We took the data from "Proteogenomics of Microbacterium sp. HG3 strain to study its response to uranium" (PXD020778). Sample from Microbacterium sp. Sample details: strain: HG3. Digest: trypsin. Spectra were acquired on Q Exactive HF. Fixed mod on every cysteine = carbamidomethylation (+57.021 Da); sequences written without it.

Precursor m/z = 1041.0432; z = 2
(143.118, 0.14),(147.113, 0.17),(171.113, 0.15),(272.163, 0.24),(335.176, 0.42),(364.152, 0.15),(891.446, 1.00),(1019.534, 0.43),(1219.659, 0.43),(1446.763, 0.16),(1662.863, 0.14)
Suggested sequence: GITFDTGGLSLKPAASMVGMK (confidence 90%)
Mods: none
Elemental formula: C91H153N23O28S2
Error: +1.0 ppm
Explained intensity: 100%
Bond coverage: 9 of 20
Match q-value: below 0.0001
Residues whose order the peaks leave open: G1-I2, D5-T6, G7-L9, S10-L11, P13-V18, G19-M20
Peak annotations:
ion	m/z
a2	143.118
y1	147.113
b2	171.113
b3	272.163
y3	335.176
int TFD	364.152
y9	891.446
y10	1019.534
y12	1219.659
y15	1446.763
y17	1662.863